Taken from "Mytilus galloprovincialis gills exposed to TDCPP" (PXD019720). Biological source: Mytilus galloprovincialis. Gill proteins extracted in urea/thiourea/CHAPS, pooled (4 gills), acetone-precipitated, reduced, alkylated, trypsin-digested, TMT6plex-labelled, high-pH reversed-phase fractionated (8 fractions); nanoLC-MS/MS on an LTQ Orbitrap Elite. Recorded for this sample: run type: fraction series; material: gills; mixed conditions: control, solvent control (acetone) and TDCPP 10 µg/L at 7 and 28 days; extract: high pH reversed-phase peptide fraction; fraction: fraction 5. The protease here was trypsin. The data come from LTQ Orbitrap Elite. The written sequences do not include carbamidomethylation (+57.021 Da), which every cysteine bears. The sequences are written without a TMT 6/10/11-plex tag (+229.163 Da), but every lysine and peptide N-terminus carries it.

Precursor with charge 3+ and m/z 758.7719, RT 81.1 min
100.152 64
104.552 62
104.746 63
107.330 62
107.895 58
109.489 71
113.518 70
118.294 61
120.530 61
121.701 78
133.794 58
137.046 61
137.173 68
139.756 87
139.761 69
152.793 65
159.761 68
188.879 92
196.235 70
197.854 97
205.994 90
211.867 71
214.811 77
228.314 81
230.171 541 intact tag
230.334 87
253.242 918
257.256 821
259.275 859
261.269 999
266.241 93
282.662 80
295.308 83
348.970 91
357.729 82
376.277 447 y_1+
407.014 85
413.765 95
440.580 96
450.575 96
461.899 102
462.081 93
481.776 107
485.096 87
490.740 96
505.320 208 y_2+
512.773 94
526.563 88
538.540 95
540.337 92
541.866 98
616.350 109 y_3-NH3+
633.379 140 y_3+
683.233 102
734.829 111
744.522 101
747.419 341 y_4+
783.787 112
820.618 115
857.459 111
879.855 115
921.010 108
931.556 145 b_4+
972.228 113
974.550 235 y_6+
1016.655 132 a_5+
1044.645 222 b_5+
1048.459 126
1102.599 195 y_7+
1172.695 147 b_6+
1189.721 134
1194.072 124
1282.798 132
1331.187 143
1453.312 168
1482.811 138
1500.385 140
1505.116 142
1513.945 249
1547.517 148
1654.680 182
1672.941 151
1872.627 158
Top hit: SKQEIQQQVNQEK, probability 0.99
Chemical formula: C89[13C]12H171N24[15N]3O31; Share of listed intensity explained: 22%; Cleavages seen: 8 of 12; Protein match: Epidermal growth factor receptor substrate 15-like 1 (MGAL_10B062207, A0A8B6GDC4); Position in protein: 134-146; Organism: Mytilus galloprovincialis